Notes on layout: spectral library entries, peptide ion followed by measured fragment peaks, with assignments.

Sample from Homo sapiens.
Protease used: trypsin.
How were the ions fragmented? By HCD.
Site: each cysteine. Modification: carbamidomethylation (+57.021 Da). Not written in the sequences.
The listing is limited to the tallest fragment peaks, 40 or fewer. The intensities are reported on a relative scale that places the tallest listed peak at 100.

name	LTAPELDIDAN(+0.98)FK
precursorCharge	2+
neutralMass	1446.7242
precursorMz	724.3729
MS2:
1162.561 (31%) (y10)
1065.508 (17%) (y9)
1047.517 (5%)
936.469 (35%) (y8)
920.458 (7%)
869.390 (14%)
823.383 (31%) (y7)
821.164 (5%)
788.140 (4%)
708.356 (18%) (y6)
683.330 (6%)
613.653 (4%)
595.271 (16%) (y5)
581.784 (24%) (y10^2)
568.295 (9%) (internal PELDI)
526.251 (7%)
490.887 (4%)
480.245 (20%) (y4)
455.214 (28%) (internal PELD)
437.198 (4%)
431.066 (4%)
409.210 (7%) (y3)
340.187 (10%) (internal PEL)
302.098 (11%) (internal DAN(+0.98))
298.140 (11%) (internal APE)
294.181 (52%) (y2)
290.131 (4%)
268.165 (25%) (b3-18)
227.102 (57%) (internal PE)
215.139 (20%) (b2)
207.204 (4%)
199.107 (25%) (internal PE-28)
197.128 (100%) (b2-18)
187.144 (18%) (a2)
169.097 (6%) (internal AP)
147.113 (14%) (y1)
141.102 (11%) (internal AP-28)
134.640 (4%)
129.102 (11%) (y1-18)
120.081 (9%) (immonium F)
Probability correct: 99%

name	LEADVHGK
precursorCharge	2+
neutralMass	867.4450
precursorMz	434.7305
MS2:
755.369 (40%) (y7)
737.359 (18%) (y7-18)
697.392 (4%)
626.326 (70%) (y6)
609.264 (7%)
608.313 (5%) (y6-18)
555.289 (15%) (y5)
552.242 (12%)
534.231 (6%)
529.296 (4%)
524.246 (10%)
498.231 (5%)
480.220 (9%)
440.261 (37%) (y4)
428.250 (5%)
423.198 (23%) (internal ADVH)
405.224 (6%)
395.203 (17%)
369.182 (14%) (y7-18^2)
352.160 (8%) (internal DVH)
341.193 (74%) (y3)
337.151 (6%)
323.183 (7%) (y3-18)
294.156 (6%) (internal VHG)
243.134 (34%) (b2)
237.134 (14%) (internal VH)
215.139 (100%) (a2)
213.098 (7%)
204.134 (22%) (y2)
195.088 (12%) (internal HG)
186.124 (6%) (y2-18)
175.119 (8%)
172.072 (4%)
147.113 (10%) (y1)
143.118 (13%)
130.086 (9%) (y1-17)
129.102 (16%) (y1-18)
127.086 (4%)
110.071 (72%) (immonium H)
102.055 (17%) (immonium E)
Probability correct: 99%